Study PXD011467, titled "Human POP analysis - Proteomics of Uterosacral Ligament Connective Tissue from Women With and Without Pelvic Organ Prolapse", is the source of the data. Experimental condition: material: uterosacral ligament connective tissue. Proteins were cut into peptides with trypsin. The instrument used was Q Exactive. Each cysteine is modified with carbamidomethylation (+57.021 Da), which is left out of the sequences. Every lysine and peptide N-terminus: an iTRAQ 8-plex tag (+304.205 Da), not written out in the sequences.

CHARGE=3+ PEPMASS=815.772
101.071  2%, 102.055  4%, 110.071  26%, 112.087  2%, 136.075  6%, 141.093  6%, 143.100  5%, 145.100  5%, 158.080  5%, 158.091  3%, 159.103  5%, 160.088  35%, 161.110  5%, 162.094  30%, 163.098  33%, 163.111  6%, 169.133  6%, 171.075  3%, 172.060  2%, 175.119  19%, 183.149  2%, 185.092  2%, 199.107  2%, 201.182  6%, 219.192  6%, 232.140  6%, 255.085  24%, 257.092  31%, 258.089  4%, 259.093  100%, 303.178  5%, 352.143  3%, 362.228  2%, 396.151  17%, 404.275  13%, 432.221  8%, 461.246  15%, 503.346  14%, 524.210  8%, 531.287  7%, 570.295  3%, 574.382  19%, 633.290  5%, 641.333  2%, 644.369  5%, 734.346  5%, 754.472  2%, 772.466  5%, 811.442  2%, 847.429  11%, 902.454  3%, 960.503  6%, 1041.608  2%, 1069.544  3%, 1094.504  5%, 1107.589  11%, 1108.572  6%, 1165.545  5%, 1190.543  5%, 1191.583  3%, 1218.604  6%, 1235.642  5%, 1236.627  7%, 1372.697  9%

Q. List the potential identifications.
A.
1. VVAPTISSPVCQEQ[Deamidated]LVEAGR (0.90)

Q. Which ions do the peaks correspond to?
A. 101.071: imm. Q, 102.055: imm. E, 112.087: imm. R-NH3, 158.091: y(1)-NH3, 175.119: y(1), 232.140: y(2), 303.178: y(3), 404.275: b(1), 432.221: y(4), 503.346: b(2), 531.287: y(5), 574.382: b(3), 644.369: y(6), 754.472: b(5)-H2O, 902.454: y(8), 1041.608: b(8)-H2O, 1190.543: y(10)